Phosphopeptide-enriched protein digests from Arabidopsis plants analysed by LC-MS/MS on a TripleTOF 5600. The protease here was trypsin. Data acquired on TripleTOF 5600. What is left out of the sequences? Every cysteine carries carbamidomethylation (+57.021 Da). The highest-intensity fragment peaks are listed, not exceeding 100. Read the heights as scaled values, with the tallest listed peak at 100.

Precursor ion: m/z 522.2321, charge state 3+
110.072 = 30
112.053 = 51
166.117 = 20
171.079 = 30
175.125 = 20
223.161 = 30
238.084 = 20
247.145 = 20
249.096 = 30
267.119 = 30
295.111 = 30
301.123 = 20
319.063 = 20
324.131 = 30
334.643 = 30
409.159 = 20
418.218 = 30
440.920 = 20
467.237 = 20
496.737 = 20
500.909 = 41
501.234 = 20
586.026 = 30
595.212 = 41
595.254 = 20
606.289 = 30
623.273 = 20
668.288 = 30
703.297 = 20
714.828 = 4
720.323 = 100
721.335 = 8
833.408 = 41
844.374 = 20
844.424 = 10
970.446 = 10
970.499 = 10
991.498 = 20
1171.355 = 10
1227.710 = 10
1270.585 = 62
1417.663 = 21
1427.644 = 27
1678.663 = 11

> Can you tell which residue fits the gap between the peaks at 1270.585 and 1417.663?
The gap equals 147.078 and corresponds to phenylalanine (F), which has a residue mass of 147.068.

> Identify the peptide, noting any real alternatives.
M[+15.9949]FNGEHINSTENR
Chance of being right: 99%

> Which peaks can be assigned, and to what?
175.125 = y1 +R | 418.218 = y3 +EN | 606.289 = y5 +ST | 720.323 = y6 +N | 833.408 = y7 +I | 970.446 = y8 +H | 1270.585 = y11 +NGE | 1417.663 = y12 +F | 295.111 = b2 +M[+15.9949]F | 409.159 = b3 +N | 595.212 = b5 +GE | 501.234 = y4-H2O | 703.297 = y6-NH3 | 668.288 = b6-CH4SO | 267.119 = a2 | 500.909 = precursor-CH4SO^3 | 324.131 = int GEH | 110.072 = immonium H | 721.335 = y6 isotope